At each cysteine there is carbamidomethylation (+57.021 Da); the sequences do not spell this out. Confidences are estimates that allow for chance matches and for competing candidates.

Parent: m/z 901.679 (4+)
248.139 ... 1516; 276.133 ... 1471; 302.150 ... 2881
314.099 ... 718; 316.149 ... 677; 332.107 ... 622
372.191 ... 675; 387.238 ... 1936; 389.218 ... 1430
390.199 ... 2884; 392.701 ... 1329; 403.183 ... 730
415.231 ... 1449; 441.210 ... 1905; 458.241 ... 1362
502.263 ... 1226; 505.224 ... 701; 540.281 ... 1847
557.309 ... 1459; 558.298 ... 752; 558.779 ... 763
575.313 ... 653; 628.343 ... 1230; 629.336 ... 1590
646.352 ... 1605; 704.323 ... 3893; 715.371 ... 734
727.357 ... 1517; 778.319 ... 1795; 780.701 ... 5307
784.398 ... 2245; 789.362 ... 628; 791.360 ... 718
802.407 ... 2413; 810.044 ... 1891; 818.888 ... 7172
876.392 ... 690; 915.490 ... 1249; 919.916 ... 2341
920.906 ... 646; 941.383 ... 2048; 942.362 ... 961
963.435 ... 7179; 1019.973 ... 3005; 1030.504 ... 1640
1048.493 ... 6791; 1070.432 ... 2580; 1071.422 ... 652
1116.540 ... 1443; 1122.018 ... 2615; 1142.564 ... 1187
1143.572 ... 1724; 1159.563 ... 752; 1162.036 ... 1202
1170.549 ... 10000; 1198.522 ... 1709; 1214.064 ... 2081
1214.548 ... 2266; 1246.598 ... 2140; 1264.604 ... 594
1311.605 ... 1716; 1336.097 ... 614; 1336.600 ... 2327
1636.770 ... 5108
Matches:
1. QFISVASSIDESPFGISSDPEVLKEYGSEDGEGK	0.99
PTMs: none | Elemental formula: C157H239N37O60 | Share of listed intensity explained: 76% | Bond coverage: 21 of 33 | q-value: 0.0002 | Residues the ladder does not order: Q1-F2, S4-V5, S7-I9, D10-E11, P20-V22, G27-E29, G31-K34
Fragment assignments: 1170.549 y22^2+ | 963.435 y18^2+ | 818.888 y15^2+ | 1048.493 y20^2+ | 780.701 y22^3+ | 1636.770 y15 | 1019.973 y19^2+ | 390.199 y4 | 302.150 int PFG | 1122.018 y21^2+ | 1070.432 y10 | 802.407 b8-H2O | 919.916 y17^2+ | 1246.598 b12-H2O | 1214.064 y23^2+ | 941.383 y9 | 778.319 y8 | 1311.605 y12 | 1198.522 y11 | 646.352 b6 | 629.336 b6-NH3 | 248.139 a2 | 276.133 b2 | 557.309 b5-H2O | 415.231 int PFGI | 389.218 b3 | 458.241 b4-H2O | 915.490 b9-H2O | 628.343 b6-H2O | 502.263 int PFGIS | 1162.036 y22-NH3^2+ | 558.298 b5-NH3 | 1159.563 b11-H2O | 715.371 b7-H2O | 403.183 int SSID | 314.099 int DES-H2O | 505.224 y5 | 876.392 y16^2+ | 316.149 y3-NH3 | 372.191 b3-NH3 | 575.313 b5 | 332.107 int DES | 1336.097 y25^2+ | 1264.604 b12

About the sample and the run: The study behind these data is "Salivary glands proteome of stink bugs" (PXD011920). Sample details: material: salivary glands (mature females); extract: soluble protein, trypsin digest. Digested with trypsin. Tandem mass spectra were obtained on Q Exactive Plus.